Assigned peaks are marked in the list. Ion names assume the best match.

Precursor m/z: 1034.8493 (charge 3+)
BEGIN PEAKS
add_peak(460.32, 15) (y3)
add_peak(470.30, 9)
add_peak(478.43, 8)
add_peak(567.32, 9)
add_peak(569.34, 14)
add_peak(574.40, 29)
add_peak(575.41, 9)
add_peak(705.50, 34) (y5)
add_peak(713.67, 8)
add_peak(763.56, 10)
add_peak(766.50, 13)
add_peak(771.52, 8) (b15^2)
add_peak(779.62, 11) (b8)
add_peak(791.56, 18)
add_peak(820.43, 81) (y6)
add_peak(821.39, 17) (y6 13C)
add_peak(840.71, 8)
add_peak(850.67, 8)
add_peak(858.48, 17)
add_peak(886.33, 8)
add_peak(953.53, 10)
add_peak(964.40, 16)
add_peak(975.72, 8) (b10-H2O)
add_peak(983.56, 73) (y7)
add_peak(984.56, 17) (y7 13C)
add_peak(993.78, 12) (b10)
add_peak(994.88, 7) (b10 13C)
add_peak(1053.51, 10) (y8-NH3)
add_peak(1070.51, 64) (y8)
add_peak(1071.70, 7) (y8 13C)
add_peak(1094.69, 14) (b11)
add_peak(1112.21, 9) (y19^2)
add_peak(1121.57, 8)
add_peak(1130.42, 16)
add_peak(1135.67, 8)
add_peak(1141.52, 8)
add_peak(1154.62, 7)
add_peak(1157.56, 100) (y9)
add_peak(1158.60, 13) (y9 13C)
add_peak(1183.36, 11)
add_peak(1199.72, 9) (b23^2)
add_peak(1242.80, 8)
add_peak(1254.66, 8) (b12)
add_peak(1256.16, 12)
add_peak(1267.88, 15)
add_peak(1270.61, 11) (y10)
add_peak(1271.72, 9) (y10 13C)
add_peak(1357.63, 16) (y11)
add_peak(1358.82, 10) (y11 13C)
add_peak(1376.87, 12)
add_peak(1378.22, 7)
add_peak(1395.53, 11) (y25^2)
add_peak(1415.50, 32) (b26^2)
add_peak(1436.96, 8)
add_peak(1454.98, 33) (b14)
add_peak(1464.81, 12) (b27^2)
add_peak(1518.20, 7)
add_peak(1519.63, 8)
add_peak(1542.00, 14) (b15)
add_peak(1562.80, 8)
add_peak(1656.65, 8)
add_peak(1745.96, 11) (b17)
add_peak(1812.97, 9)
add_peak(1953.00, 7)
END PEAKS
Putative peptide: LVTPTPGLTLTC(cam)TVSGFSLSSYDM(cam)GWVR
Probability correct: 0.40
Also possible: LVTPTPGLTLTC(cam)TVSGFSLSSYD(cam)MGWVR [0.10]
Precursor neutral mass: 3101.526 Da

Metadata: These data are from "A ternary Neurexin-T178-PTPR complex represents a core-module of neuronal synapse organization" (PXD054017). Species listed for the study: Mus musculus and Rattus norvegicus. Experimental condition: material: brain membrane fraction; treatment: affinity purification with anti-NRX1A; method: Orbitrap Elite, CID top10. The peptides come from proteins digested with trypsin. Fragments were measured at unit resolution, so match them within 0.5 m/z.